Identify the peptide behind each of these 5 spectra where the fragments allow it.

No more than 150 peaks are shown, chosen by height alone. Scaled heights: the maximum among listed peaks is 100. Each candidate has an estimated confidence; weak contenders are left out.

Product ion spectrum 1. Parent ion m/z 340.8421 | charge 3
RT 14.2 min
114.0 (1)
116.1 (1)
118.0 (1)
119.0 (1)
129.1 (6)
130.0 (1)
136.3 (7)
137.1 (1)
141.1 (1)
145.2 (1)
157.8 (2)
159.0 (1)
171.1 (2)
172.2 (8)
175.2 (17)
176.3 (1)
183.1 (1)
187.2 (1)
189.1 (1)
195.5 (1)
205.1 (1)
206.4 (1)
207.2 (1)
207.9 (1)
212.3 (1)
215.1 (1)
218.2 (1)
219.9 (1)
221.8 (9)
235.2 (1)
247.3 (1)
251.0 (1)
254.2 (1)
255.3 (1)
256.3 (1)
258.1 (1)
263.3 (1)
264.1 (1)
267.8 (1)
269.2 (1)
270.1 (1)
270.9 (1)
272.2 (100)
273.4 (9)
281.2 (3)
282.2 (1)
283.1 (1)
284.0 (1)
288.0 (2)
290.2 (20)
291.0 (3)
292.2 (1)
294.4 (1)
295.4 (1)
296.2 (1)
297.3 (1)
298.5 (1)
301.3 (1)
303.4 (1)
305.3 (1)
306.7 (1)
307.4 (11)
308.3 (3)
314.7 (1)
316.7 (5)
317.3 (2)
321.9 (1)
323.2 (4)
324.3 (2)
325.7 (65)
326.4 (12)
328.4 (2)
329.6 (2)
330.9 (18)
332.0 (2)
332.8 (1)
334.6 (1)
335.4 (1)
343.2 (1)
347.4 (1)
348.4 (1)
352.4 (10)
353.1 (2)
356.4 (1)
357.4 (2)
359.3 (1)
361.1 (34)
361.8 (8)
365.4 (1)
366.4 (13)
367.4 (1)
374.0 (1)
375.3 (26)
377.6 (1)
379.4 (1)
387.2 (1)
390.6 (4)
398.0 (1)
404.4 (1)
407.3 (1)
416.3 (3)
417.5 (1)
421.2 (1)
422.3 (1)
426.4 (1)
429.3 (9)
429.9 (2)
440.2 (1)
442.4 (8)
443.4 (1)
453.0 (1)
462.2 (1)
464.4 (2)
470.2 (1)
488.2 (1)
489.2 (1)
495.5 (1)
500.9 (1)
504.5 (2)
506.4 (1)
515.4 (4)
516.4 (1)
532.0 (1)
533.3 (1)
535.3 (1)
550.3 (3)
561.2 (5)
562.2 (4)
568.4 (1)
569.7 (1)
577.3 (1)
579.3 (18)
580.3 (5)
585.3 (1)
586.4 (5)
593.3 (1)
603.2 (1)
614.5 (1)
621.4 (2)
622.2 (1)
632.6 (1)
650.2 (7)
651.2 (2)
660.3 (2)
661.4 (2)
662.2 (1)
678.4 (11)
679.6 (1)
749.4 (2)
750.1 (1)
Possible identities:
* YKN[Deamidated]GDVAPR (0.98)
Elemental formula: C44H69N13O15
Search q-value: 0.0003
Precursor neutral mass: 1019.504 Da
Residues the ladder does not order: K2-D5
Annotation: 172.2 is y3^2, 175.2 is y1, 221.8 is y4^2, 272.2 is y2, 290.2 is b5^2, 330.9 is b6-H2O^2, 366.4 is b7-H2O^2, 375.3 is b7^2, 429.3 is y8^2, 442.4 is y4, 443.4 is y4 M+1, 579.3 is b5, 580.3 is b5 M+1, 678.4 is b6, 679.6 is b6 M+1

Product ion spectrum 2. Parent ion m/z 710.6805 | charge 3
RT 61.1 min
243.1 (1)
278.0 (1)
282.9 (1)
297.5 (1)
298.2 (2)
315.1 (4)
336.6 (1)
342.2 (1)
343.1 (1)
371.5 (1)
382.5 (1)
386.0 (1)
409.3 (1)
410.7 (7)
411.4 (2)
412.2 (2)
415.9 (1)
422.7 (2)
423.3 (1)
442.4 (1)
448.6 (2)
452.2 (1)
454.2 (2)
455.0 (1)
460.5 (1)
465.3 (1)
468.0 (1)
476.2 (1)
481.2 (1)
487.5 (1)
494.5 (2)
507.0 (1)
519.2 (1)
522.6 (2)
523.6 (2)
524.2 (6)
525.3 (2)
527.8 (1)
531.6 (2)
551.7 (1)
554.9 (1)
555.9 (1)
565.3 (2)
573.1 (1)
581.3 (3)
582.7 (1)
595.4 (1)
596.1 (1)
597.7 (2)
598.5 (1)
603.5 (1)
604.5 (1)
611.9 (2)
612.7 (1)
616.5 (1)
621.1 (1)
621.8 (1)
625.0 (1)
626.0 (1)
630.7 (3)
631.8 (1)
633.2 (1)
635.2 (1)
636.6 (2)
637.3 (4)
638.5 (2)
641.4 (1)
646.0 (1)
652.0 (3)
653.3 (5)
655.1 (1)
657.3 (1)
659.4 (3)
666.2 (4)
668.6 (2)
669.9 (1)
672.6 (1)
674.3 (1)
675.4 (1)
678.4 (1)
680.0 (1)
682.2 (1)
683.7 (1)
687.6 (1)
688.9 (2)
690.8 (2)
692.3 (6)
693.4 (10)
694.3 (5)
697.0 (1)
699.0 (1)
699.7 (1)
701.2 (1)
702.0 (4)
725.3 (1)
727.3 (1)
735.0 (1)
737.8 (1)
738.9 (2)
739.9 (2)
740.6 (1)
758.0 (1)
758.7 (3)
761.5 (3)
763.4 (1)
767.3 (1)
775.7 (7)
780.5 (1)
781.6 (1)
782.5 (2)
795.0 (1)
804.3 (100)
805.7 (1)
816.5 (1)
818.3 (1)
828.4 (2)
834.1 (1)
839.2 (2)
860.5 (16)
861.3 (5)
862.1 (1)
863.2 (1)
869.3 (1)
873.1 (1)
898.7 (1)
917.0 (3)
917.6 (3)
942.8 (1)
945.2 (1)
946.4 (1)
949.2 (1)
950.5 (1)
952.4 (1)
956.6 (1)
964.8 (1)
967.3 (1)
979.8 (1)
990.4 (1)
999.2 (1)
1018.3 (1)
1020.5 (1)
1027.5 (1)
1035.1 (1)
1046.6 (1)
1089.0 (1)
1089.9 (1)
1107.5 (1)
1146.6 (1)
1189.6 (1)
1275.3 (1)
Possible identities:
* AN[Ammonia-loss]ELLGADFAWFDVEGHKK (0.70)
Precursor neutral mass: 2129.020 Da
Annotation: 448.6 is b9-H2O^2, 524.2 is b5, 525.3 is b5 M+1, 652.0 is b7, 804.3 is y14^2, 860.5 is y15^2, 917.0 is y16^2

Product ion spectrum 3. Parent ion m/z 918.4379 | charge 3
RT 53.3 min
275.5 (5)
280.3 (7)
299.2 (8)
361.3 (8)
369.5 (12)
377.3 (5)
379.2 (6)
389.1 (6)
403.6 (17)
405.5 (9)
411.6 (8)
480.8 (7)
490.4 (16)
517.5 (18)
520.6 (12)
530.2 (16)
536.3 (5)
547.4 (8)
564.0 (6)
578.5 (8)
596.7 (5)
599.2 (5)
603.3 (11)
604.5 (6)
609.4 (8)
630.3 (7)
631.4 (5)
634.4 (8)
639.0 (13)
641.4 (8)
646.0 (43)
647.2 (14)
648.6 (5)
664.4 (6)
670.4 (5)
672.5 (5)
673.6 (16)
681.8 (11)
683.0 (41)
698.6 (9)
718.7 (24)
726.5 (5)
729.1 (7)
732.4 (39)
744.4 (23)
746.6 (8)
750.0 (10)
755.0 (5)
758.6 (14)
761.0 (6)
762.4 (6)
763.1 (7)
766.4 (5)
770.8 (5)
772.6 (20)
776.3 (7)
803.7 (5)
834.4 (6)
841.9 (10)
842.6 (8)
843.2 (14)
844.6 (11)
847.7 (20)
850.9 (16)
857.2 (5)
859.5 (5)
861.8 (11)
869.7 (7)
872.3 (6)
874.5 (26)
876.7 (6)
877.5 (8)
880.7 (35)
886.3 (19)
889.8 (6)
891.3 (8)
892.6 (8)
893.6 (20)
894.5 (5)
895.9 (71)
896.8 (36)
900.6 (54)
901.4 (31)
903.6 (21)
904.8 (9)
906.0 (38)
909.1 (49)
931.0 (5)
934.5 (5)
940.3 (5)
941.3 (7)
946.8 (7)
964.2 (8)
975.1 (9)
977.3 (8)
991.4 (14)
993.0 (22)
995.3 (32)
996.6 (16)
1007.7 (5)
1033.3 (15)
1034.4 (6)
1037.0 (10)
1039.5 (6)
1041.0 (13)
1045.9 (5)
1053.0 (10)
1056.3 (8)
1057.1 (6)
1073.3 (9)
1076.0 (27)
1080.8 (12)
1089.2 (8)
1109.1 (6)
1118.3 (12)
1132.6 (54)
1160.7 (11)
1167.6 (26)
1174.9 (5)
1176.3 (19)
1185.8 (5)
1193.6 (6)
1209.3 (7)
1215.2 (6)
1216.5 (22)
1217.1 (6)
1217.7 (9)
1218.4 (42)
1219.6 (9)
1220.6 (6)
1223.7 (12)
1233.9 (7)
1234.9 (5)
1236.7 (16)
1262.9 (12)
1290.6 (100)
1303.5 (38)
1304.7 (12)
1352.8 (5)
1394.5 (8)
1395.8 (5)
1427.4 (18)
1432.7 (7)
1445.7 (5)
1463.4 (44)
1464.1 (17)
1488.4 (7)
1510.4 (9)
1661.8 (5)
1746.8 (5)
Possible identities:
* QAGTN[Ammonia-loss]WPGHGEVM[Oxidation]VPEGLQYLSVER (0.15)
* Q[Ammonia-loss]AGTNWPGHGEVM[Oxidation]VPEGLQYLSVER (0.15)
The site of the modification is ambiguous.
Precursor neutral mass: 2752.292 Da
Annotation, taking the likeliest candidate: 490.4 is y4, 603.3 is y5, 609.4 is b12^2, 641.4 is b6, 646.0 is y11^2, 683.0 is b13^2, 732.4 is b14^2, 766.4 is y6, 877.5 is y7-NH3, 1007.7 is y8, 1076.0 is b20^2, 1118.3 is b11, 1132.6 is b21^2, 1176.3 is b22^2, 1193.6 is y10, 1290.6 is y11, 1445.7 is b14-H2O, 1463.4 is b14

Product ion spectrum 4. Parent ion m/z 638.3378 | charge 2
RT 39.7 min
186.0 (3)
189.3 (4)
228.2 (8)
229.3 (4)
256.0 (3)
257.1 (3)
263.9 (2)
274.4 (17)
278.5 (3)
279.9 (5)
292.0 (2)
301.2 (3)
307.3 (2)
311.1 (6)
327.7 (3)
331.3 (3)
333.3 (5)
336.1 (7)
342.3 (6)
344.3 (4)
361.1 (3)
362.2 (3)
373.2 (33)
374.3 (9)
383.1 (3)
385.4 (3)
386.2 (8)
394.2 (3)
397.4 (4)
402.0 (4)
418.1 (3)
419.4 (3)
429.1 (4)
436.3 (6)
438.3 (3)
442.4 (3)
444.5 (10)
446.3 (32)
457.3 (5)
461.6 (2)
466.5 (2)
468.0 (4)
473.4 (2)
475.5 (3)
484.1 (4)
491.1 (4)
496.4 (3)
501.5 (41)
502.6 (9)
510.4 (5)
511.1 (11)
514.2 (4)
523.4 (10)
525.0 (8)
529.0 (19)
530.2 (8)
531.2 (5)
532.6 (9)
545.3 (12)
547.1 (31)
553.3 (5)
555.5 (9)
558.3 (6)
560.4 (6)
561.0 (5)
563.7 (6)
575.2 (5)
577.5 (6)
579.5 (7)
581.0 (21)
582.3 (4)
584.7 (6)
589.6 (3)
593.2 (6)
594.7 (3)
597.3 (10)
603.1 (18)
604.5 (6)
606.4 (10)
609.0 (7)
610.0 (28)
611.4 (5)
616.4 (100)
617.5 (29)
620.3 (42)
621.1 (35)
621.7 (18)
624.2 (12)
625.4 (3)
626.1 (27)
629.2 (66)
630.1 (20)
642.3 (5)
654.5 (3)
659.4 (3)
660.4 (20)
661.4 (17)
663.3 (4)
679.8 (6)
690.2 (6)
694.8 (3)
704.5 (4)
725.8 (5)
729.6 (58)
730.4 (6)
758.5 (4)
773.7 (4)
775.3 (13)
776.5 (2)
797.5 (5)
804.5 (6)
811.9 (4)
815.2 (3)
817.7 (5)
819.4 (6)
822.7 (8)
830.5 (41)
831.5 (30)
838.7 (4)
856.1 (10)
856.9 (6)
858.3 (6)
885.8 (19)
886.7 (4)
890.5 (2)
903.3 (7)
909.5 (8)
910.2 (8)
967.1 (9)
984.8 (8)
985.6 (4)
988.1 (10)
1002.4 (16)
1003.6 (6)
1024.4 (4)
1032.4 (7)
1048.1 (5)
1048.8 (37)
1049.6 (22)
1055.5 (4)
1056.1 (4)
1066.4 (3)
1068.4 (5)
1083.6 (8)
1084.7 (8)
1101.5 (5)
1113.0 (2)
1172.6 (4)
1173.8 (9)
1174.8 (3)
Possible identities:
* INW[Dioxidation]TIDGAVVR (0.90)
Elemental formula: C56H90N16O18
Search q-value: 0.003
Precursor neutral mass: 1274.661 Da
Residues the ladder does not order: I1-N2
Annotation: 228.2 is b2, 274.4 is y2, 373.2 is y3, 374.3 is y3 M+1, 444.5 is y4, 446.3 is b3, 501.5 is y5, 502.6 is y5 M+1, 547.1 is b4, 616.4 is y6, 617.5 is y6 M+1, 629.2 is parent-H2O^2, 660.4 is b5, 729.6 is y7, 730.4 is y7 M+1, 775.3 is b6, 830.5 is y8, 1002.4 is b9, 1048.8 is y9, 1049.6 is y9 M+1, 1083.6 is b10-H2O, 1101.5 is b10

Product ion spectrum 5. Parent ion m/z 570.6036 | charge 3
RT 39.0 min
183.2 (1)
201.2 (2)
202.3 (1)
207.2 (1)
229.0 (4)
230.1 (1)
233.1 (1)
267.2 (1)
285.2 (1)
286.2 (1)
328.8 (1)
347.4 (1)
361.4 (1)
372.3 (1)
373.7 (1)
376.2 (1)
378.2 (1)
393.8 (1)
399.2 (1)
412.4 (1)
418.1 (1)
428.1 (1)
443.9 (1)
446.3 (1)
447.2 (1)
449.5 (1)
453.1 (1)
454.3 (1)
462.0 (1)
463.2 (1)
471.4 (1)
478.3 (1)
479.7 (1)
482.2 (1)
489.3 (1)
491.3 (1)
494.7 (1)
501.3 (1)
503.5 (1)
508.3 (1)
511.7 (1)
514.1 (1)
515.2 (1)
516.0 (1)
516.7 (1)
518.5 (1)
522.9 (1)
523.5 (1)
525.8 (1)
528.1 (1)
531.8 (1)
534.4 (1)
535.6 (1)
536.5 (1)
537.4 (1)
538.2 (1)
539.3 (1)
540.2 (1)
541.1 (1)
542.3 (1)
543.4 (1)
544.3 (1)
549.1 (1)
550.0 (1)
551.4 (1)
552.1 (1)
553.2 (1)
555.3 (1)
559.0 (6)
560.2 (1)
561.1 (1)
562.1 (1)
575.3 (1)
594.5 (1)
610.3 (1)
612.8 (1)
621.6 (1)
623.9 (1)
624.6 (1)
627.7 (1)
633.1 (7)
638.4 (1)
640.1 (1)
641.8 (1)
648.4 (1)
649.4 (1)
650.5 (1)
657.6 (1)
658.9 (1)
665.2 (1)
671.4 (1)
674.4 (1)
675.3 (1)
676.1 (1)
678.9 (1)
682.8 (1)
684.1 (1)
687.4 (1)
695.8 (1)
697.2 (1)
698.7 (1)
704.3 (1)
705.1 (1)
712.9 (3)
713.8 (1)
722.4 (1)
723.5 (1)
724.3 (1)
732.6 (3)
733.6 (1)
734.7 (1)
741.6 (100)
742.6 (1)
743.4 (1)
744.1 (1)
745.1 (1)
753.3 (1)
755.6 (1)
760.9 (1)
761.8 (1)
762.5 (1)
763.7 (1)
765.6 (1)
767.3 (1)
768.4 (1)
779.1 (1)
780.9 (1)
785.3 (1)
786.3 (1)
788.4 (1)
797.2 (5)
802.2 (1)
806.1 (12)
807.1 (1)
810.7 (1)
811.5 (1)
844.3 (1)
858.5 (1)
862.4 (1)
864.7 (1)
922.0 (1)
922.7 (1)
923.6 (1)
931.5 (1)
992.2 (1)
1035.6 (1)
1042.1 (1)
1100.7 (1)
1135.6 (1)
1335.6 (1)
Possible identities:
* VEGC[Carbamidomethyl]NN[Deamidated]IHFSGFTVK (0.50)
* VEGC[Carbamidomethyl]N[Deamidated]NIHFSGFTVK (0.45)
The site of the modification is ambiguous.
Precursor neutral mass: 1708.789 Da
Annotation, taking the likeliest candidate: 201.2 is a2, 229.0 is b2, 633.1 is y11^2, 712.9 is y12^2, 741.6 is y13^2, 797.2 is y14-H2O^2, 806.1 is y14^2

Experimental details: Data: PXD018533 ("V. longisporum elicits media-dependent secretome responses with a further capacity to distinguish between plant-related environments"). The specimen is from Verticillium longisporum. Proteins were proteolysed with trypsin. Spectra from LTQ Orbitrap Velos, fragmentation method CID. Fragments were measured at unit resolution, so match them within 0.5 m/z.